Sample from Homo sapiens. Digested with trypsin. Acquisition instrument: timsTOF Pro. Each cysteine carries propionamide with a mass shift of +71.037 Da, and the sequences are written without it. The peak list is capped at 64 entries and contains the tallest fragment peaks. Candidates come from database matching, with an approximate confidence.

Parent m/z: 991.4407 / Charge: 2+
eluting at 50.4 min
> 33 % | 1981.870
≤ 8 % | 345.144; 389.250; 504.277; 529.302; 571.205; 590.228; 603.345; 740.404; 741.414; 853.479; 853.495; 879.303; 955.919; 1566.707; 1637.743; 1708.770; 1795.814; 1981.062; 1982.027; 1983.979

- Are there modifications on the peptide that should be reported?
  Nope.

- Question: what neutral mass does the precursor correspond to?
  With 1.00728 as the proton mass, (m/z − 1.00728) × 2 = 1980.867 Da.

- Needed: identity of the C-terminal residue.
  Arginine, R.

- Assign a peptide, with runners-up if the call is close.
  ADSAACCDYSLHVDITR
Est. probability: 99%

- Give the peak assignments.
  1981.870 parent
1637.743 y13
603.345 y5
389.250 y3
504.277 y4
1795.814 y15
1566.707 y12
740.404 y6
853.495 y7
590.228 b6
1708.770 y14
345.144 b4
879.303 b8
955.919 y16^2

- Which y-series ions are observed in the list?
  y3, y4, y5, y6, y7, y12, y13, y14, y15 and y16.

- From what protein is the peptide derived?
  Dihydropyrimidinase-related protein 4 (DPYSL4, O14531), residues 127 to 143.

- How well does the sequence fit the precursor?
  We calculate m/z 991.4408, so the error is -0.1 ppm.

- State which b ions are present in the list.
  b4, b6 and b8.